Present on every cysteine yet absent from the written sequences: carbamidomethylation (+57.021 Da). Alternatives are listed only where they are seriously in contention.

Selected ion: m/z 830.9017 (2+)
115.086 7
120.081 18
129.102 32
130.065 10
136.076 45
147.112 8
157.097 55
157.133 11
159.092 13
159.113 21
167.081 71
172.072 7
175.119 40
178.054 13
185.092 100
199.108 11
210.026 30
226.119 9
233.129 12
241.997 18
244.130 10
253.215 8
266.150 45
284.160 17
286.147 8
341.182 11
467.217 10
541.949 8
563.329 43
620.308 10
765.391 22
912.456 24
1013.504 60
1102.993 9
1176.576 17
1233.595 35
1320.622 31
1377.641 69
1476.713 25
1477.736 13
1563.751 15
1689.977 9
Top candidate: PSVGSGYTFSDFLQR
Reliability: confident
Calculated mass: 1659.7893 Da
Precursor error: -0.3 ppm
Matched intensity: 75%
Bond coverage: 11 of 14
From protein: Uncharacterized protein (LtaPh_2716000, A0A640KLB1)
Protein positions: 2-16
Organism: Leishmania tarentolae
Measured neutral mass: 1659.789 Da
Peak labels: 175.119 (y1+) | 563.329 (y4+) | 765.391 (y6+) | 912.456 (y7+) | 1013.504 (y8+) | 1176.576 (y9+) | 1233.595 (y10+) | 1320.622 (y11+) | 1377.641 (y12+) | 1476.713 (y13+) | 1563.751 (y14+) | 185.092 (b2+) | 284.160 (b3+) | 341.182 (b4+) | 286.147 (y2-NH3+) | 167.081 (b2-H2O+) | 266.150 (b3-H2O+) | 157.097 (a2+) | 226.119 (internal SVG-H2O) | 244.130 (internal SVG) | 120.081 (F immonium) | 136.076 (Y immonium)

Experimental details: The study covers Leishmania tarentolae and Trypanosoma cruzi cruzi. The proteins were cleaved with trypsin. Instrument used: Q Exactive. Fragmentation used: HCD.